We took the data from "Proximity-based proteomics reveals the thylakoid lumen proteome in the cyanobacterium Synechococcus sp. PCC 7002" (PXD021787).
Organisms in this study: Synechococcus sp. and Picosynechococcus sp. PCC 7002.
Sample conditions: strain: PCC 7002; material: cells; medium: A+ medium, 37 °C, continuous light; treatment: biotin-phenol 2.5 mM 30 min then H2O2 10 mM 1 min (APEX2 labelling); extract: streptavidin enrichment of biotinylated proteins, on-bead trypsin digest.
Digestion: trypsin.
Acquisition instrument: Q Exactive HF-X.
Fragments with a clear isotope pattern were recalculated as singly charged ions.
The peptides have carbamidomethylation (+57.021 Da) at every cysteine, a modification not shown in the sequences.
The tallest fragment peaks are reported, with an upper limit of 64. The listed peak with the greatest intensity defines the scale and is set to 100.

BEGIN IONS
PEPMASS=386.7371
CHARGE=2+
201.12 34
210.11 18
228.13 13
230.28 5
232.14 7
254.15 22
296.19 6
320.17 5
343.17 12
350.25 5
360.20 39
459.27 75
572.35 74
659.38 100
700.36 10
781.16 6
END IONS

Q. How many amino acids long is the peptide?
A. Peptide length = 7 residues.

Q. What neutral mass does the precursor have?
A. Subtract 1.00728 from the m/z and multiply the result by 2: 771.460 Da.

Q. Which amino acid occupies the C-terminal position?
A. R (arginine).

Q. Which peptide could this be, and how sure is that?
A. LSIVQGR - 99%

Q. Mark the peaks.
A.
232.14,y2
360.20,y3
459.27,y4
572.35,y5
659.38,y6
201.12,b2
343.17,y3-NH3
296.19,b3-H2O
228.13,internal VQ

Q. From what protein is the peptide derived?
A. Photosystem I P700 chlorophyll a apoprotein A1 (psaA, P17154, Picosynechococcus sp.), residues 706 to 712.

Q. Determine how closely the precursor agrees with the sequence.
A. Expected m/z 386.7374; deviation -0.8 ppm.

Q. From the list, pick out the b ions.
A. b2.

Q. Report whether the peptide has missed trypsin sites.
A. None were missed.